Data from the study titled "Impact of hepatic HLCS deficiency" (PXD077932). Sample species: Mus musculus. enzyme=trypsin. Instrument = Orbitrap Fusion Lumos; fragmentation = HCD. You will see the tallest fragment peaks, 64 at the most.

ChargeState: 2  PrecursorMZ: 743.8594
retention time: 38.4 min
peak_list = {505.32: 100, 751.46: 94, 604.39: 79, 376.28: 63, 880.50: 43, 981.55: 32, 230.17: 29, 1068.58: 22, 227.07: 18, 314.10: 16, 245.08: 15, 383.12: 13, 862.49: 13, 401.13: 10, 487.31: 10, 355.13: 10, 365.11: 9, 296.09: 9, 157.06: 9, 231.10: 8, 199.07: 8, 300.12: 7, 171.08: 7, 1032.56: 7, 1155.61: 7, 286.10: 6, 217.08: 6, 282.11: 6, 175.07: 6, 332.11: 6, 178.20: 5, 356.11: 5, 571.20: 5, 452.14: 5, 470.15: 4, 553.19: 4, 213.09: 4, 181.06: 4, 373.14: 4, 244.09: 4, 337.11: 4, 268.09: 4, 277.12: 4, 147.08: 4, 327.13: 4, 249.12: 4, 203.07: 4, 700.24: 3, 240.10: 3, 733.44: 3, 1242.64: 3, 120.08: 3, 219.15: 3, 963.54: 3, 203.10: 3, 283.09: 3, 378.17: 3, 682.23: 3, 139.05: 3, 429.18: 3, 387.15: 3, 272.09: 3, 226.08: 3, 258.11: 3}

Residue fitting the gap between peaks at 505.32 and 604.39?
The separation is 99.07, consistent with valine (V) at residue mass 99.07.

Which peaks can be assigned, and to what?
120.08: imm. F
147.08: internal-SS-CO
157.06: internal-SS-H2O
175.07: internal-SS
203.07: internal-DS
203.10: internal-TE-CO
213.09: internal-TE-H2O
217.08: a2
227.07: b2-H2O
230.17: tag ion
231.10: internal-TE
245.08: b2
249.12: internal-EF-CO
277.12: internal-EF
314.10: b3-H2O
332.11: b3
376.28: y1
378.17: internal-TEF
401.13: b4-H2O
487.31: y2-H2O
505.32: y2
604.39: y3
733.44: y4-H2O
751.46: y4
862.49: y5-H2O
880.50: y5
963.54: y6-H2O
981.55: y6
1068.58: y7
1155.61: y8
1242.64: y9

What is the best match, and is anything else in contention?
EDSSSTEFVEK(+229.16)
Match confidence: 99%